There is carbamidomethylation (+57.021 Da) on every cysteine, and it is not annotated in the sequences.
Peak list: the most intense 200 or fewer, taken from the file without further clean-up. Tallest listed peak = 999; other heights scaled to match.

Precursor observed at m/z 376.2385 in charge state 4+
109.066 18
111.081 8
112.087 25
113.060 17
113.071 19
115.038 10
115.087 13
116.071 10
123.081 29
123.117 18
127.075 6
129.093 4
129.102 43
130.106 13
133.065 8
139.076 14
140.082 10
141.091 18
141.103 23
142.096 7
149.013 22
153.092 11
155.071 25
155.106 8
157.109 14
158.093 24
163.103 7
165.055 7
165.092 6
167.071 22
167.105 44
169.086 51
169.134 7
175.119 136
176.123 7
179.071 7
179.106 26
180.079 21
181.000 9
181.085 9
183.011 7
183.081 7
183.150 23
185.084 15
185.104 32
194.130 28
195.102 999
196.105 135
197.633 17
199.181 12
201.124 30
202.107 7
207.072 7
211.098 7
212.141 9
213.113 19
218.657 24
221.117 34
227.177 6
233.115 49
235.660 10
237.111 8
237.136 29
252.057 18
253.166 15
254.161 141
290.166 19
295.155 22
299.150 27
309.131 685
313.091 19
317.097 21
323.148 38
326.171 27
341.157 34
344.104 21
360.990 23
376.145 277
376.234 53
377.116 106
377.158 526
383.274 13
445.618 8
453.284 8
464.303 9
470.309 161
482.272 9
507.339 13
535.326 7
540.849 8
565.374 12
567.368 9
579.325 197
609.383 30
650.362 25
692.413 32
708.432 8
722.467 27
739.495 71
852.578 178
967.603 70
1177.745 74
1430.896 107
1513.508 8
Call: APRPLDLLRPVVR
Posterior probability: 99%
Other possibilities: none
Formula: C68H120N22O16
Theoretical neutral mass: 1500.9253 Da
Explained intensity: 24%
Ion assignments: 112.087 (R-NH3 immonium), 141.103 (a2), 157.109 (y1-H2O), 158.093 (y1-NH3), 163.103 (b3²⁺), 175.119 (y1), 176.123 (y1 isotope), 235.660 (y4²⁺), 326.171 (PLD internal), 383.274 (LLR internal), 453.284 (y4-NH3), 470.309 (y4), 482.272 (RPLD internal), 540.849 (y9²⁺), 579.325 (PRPLD internal), 609.383 (y5-NH3), 650.362 (b6), 692.413 (PRPLDL internal), 722.467 (y6-NH3), 739.495 (y6), 852.578 (y7), 967.603 (y8), 1177.745 (y10), 1430.896 (y12)

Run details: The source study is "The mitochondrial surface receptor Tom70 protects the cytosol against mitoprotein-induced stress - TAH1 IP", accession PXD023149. The specimen is from Saccharomyces cerevisiae. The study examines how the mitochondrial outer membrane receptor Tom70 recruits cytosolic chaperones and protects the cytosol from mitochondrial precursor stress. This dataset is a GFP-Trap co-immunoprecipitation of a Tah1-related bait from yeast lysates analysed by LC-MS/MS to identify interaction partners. The sample: material: cell lysate; extract: GFP-Trap immunoprecipitate. Proteolysis: trypsin. The instrument used was Q Exactive HF. Peaks come from MaxQuant's processed lists, in which most multiply charged fragments are given as 1+.